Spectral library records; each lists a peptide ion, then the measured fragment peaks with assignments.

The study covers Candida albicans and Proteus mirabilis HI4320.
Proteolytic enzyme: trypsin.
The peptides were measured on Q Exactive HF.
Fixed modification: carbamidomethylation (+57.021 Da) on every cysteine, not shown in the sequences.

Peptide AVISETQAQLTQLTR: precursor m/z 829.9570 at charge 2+
peak 120.081 / 19
peak 136.076 / 18
peak 143.118 / 95 a2
peak 168.142 / 15
peak 171.113 / 100 b2
peak 175.119 / 59 y1
peak 183.112 / 27 int. IS-H2O
peak 183.150 / 15
peak 185.165 / 24 int. VI-CO
peak 199.607 / 16
peak 201.123 / 38 int. IS
peak 213.157 / 15 int. VI
peak 217.082 / 25 int. SE
peak 218.493 / 22
peak 230.112 / 21 int. TQ
peak 251.511 / 16
peak 276.166 / 43 y2
peak 284.197 / 19 b3
peak 302.804 / 30
peak 379.554 / 17
peak 389.251 / 33 y3
peak 411.388 / 16
peak 517.306 / 37 y4
peak 612.082 / 18
peak 618.354 / 45 y5
peak 668.412 / 16
peak 731.436 / 58 y6
peak 732.449 / 26
peak 772.076 / 17
peak 859.490 / 46 y7
peak 930.535 / 91 y8
peak 1058.599 / 38 y9
peak 1159.642 / 78 y10
peak 1160.630 / 29
peak 1288.650 / 18
peak 1375.705 / 56 y12
peak 1376.691 / 26
How sure: confident, 99%

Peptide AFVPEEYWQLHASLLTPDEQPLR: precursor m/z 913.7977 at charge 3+
peak 120.071 / 6
peak 120.081 / 92 imm(F)
peak 136.076 / 23 imm(Y)
peak 141.102 / 6
peak 147.076 / 8
peak 147.113 / 4
peak 155.118 / 5
peak 157.133 / 9
peak 158.093 / 4 y1-NH3
peak 159.092 / 21 imm(W)
peak 167.082 / 5
peak 169.133 / 8 int. VP-CO
peak 175.119 / 18 y1
peak 183.112 / 5 int. SL-H2O
peak 183.150 / 4 int. PL-CO
peak 184.106 / 4
peak 185.129 / 14
peak 187.069 / 4
peak 191.118 / 100 a2
peak 193.097 / 4
peak 197.128 / 6 int. VP
peak 199.108 / 27 int. TP
peak 200.139 / 33
peak 201.123 / 4 int. SL
peak 204.097 / 11
peak 209.103 / 6 int. HA
peak 211.144 / 4 int. PL
peak 212.103 / 16
peak 213.086 / 6 int. PD
peak 216.078 / 9
peak 219.113 / 91 b2
peak 227.103 / 32 int. PE
peak 228.133 / 18
peak 229.118 / 8
peak 235.144 / 5
peak 251.149 / 5 int. LH
peak 258.144 / 8
peak 259.095 / 4
peak 262.151 / 6
peak 263.105 / 12
peak 273.160 / 4
peak 276.155 / 6
peak 293.113 / 8 int. EY
peak 301.152 / 20
peak 312.684 / 4
peak 315.143 / 10 int. WQ
peak 326.171 / 8 int. VPE
peak 356.144 / 32 int. PEE
peak 358.162 / 4
peak 368.229 / 11 y3-NH3
peak 379.207 / 5 int. QLH
peak 385.254 / 11 y3
peak 409.217 / 6 int. LHAS
peak 411.202 / 4
peak 472.276 / 36
peak 491.212 / 8
peak 508.285 / 7
peak 513.314 / 21 y4
peak 519.208 / 17 int. PEEY
peak 522.303 / 4
peak 526.224 / 6
peak 585.367 / 5
peak 630.682 / 4
peak 642.357 / 45 y5
peak 661.300 / 4
peak 666.351 / 5
peak 677.292 / 8
peak 705.286 / 7 int. PEEYW
peak 706.366 / 12
peak 708.365 / 7
peak 757.375 / 5 y6
peak 800.384 / 8
peak 833.347 / 12 int. PEEYWQ
peak 834.335 / 4
peak 854.434 / 54 y7
peak 885.416 / 6
peak 911.450 / 9
peak 946.437 / 7
peak 955.485 / 26 y8
peak 1020.485 / 5
peak 1068.572 / 22 y9
peak 1069.554 / 14
peak 1083.491 / 4
peak 1084.489 / 5
peak 1118.600 / 4
peak 1119.602 / 6
peak 1154.525 / 6
peak 1181.632 / 9 y10
peak 1234.633 / 5
peak 1268.686 / 17 y11
peak 1331.681 / 12
peak 1339.714 / 24 y12
peak 1341.689 / 5
peak 1476.788 / 18 y13
peak 1477.762 / 16
peak 1550.702 / 4
peak 1589.835 / 6 y14
peak 1590.868 / 7
peak 2030.367 / 4
peak 2687.733 / 4
How sure: confident, 99%

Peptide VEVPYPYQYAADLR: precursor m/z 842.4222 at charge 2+
peak 120.081 / 3
peak 129.102 / 3
peak 136.076 / 19 imm(Y)
peak 147.112 / 2
peak 156.113 / 2
peak 158.093 / 3 y1-NH3
peak 159.092 / 2
peak 169.133 / 7 int. VP-CO
peak 173.129 / 1
peak 175.119 / 14 y1
peak 181.097 / 1
peak 183.113 / 4
peak 187.144 / 2
peak 197.128 / 9 int. VP
peak 200.139 / 1
peak 201.123 / 46 a2
peak 211.108 / 2 b2-H2O
peak 215.139 / 2
peak 225.124 / 1
peak 228.134 / 3
peak 229.118 / 85 b2
peak 233.128 / 82 int. PY-CO
peak 244.165 / 2
peak 258.107 / 1 int. AAD
peak 261.123 / 30 int. PY
peak 271.176 / 5 y2-NH3
peak 278.150 / 3
peak 288.202 / 100 y2
peak 292.128 / 4 int. YQ
peak 302.795 / 1
peak 326.171 / 5 int. EVP
peak 328.185 / 6 b3
peak 332.197 / 1
peak 347.159 / 3
peak 354.165 / 3
peak 358.175 / 1 int. PYP
peak 360.191 / 3 int. VPY
peak 361.190 / 2
peak 386.203 / 1 y3-NH3
peak 389.181 / 21 int. PYQ
peak 403.230 / 5 y3
peak 425.239 / 3 b4
peak 446.230 / 2
peak 474.266 / 4 y4
peak 489.234 / 3 int. EVPY
peak 524.252 / 3
peak 528.273 / 2 y5-NH3
peak 532.207 / 1
peak 535.220 / 1
peak 538.270 / 1
peak 545.302 / 11 y5
peak 548.773 / 4 y9++
peak 552.245 / 6 int. YPYQ
peak 595.289 / 1
peak 623.281 / 3 int. PYQYA
peak 624.298 / 1
peak 649.295 / 2 int. PYPYQ
peak 691.340 / 1 y6-NH3
peak 694.314 / 2 int. PYQYAA
peak 708.366 / 20 y6
peak 809.342 / 7
peak 810.356 / 2
peak 818.415 / 2 y7-H2O
peak 819.404 / 5 y7-NH3
peak 836.424 / 19 y7
peak 955.458 / 2
peak 972.407 / 2
peak 999.487 / 15 y8
peak 1056.521 / 2
peak 1069.455 / 1
peak 1079.515 / 3 y9-NH3
peak 1096.540 / 68 y9
peak 1109.533 / 1
peak 1259.600 / 8 y10
peak 1339.610 / 2
peak 1356.656 / 35 y11
peak 1455.711 / 3 y12
peak 1456.742 / 1
How sure: confident, 99%

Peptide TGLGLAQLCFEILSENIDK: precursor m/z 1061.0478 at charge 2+
peak 120.081 / 66 imm(F)
peak 129.102 / 75 y1-H2O
peak 130.087 / 20 y1-NH3
peak 133.043 / 22 imm(C(cam))
peak 136.076 / 47
peak 141.067 / 16 b2-H2O
peak 143.118 / 39
peak 147.112 / 58 y1
peak 157.134 / 36
peak 159.077 / 26 b2
peak 169.133 / 25
peak 171.077 / 23
peak 171.112 / 69
peak 175.119 / 40
peak 182.476 / 16
peak 183.113 / 27
peak 183.147 / 21
peak 185.093 / 25
peak 185.128 / 37
peak 185.166 / 17
peak 194.208 / 17
peak 197.130 / 36
peak 199.072 / 24
peak 199.180 / 52
peak 200.103 / 57
peak 201.123 / 38
peak 212.103 / 22
peak 215.138 / 50
peak 218.673 / 31
peak 226.118 / 34
peak 227.140 / 31
peak 227.175 / 31
peak 228.134 / 57 int. GLG
peak 229.118 / 31
peak 230.114 / 72
peak 239.174 / 24
peak 242.151 / 37 int. GLA
peak 243.133 / 44
peak 244.092 / 36
peak 244.130 / 33 y2-H2O
peak 245.130 / 25
peak 254.149 / 39 b3-H2O
peak 259.175 / 28
peak 262.140 / 57 y2
peak 267.115 / 30
peak 272.159 / 21 b3
peak 274.124 / 18
peak 284.163 / 24
peak 284.196 / 19 int. LGL
peak 302.799 / 30
peak 308.107 / 38
peak 311.171 / 54 b4-H2O
peak 313.187 / 24 int. LAQ
peak 313.224 / 26
peak 329.184 / 100 b4
peak 331.124 / 40 int. SEN
peak 339.169 / 21
peak 340.223 / 38
peak 341.218 / 24 int. GLGL
peak 355.196 / 41
peak 359.170 / 20
peak 375.226 / 23 y3
peak 382.206 / 25
peak 397.246 / 39
peak 411.258 / 23
peak 414.273 / 55 a5
peak 424.250 / 36 b5-H2O
peak 437.148 / 55 int. CFE
peak 442.270 / 30 b5
peak 445.213 / 18
peak 482.227 / 26
peak 489.264 / 63 y4
peak 495.291 / 68 b6-H2O
peak 496.281 / 18
peak 550.233 / 49 int. LCFE
peak 557.289 / 24
peak 618.304 / 37 y5
peak 624.342 / 21 b7-NH3
peak 648.588 / 19
peak 705.344 / 89 y6
peak 776.412 / 21
peak 818.418 / 59 y7
peak 840.382 / 19
peak 927.434 / 21
peak 931.487 / 26
peak 978.515 / 28
peak 1207.621 / 28 y10
peak 1221.644 / 29
peak 1367.656 / 36 y11
peak 1419.712 / 22
peak 1679.816 / 23 y14
peak 1692.915 / 29
How sure: confident, 99%

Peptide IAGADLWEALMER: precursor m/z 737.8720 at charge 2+
peak 136.077 / 24
peak 157.134 / 56 a2
peak 159.092 / 38 imm(W)
peak 175.120 / 46 y1
peak 185.128 / 60 b2
peak 213.159 / 29
peak 242.150 / 51 b3
peak 244.092 / 28 int. GAD
peak 315.129 / 29 int. AGAD
peak 619.324 / 62 y5
peak 748.368 / 54 y6
peak 934.436 / 100 y7
peak 1076.811 / 29
peak 1246.238 / 28
How sure: confident, 99%

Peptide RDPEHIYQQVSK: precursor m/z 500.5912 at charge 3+
peak 120.081 / 3
peak 122.071 / 11
peak 129.066 / 4
peak 129.102 / 37 y1-H2O
peak 130.086 / 17 y1-NH3
peak 136.076 / 26 imm(Y)
peak 146.093 / 3
peak 147.113 / 18 y1
peak 150.066 / 5
peak 153.102 / 3
peak 167.093 / 18
peak 169.133 / 6
peak 171.076 / 3
peak 175.119 / 14
peak 178.061 / 26
peak 181.097 / 5
peak 182.045 / 2
peak 193.097 / 4
peak 195.088 / 100
peak 197.129 / 6
peak 199.072 / 5
peak 199.107 / 4
peak 200.138 / 2
peak 213.087 / 5
peak 216.134 / 5 y2-H2O
peak 217.006 / 3
peak 223.155 / 4
peak 226.155 / 2
peak 234.144 / 16 y2
peak 239.114 / 6
peak 240.098 / 5
peak 245.095 / 3
peak 246.181 / 3
peak 248.150 / 6
peak 249.099 / 3
peak 249.158 / 5
peak 255.108 / 5 b2-NH3
peak 256.094 / 2
peak 257.124 / 6
peak 258.145 / 3
peak 266.160 / 9
peak 267.110 / 6
peak 272.135 / 28 b2
peak 272.168 / 3
peak 275.102 / 2
peak 276.146 / 6
peak 282.120 / 5
peak 292.129 / 14
peak 294.156 / 23
peak 302.808 / 5
peak 304.152 / 5
peak 305.168 / 3
peak 311.172 / 2
peak 312.154 / 5
peak 316.134 / 3
peak 318.147 / 15 b5++
peak 332.125 / 3
peak 333.213 / 5 y3
peak 341.217 / 4
peak 364.160 / 4 int. PEH
peak 369.181 / 7
peak 374.691 / 6 b6++
peak 399.169 / 5
peak 403.162 / 3
peak 416.248 / 4
peak 420.185 / 9 int. YQQ
peak 444.242 / 3 y4-NH3
peak 445.159 / 3
peak 452.215 / 4
peak 456.222 / 5 b7++
peak 461.270 / 5 y4
peak 463.166 / 7
peak 464.253 / 4
peak 470.236 / 21 a4
peak 498.231 / 47 b4
peak 519.257 / 3 int. YQQV
peak 534.245 / 3
peak 557.269 / 7
peak 562.237 / 6
peak 572.306 / 5 y5-NH3
peak 607.295 / 7 a5
peak 611.290 / 2
peak 631.396 / 8
peak 632.393 / 14
peak 635.287 / 28 b5
peak 644.342 / 36
peak 670.352 / 3
peak 689.414 / 6
peak 708.344 / 18
peak 720.381 / 5 a6
peak 732.442 / 4
peak 733.445 / 16
peak 743.416 / 10
peak 748.381 / 8 b6
peak 752.392 / 9 y6
peak 807.411 / 5
peak 861.533 / 8
peak 865.486 / 3 y7
peak 911.421 / 3
peak 1039.496 / 3 b8
How sure: confident, 99%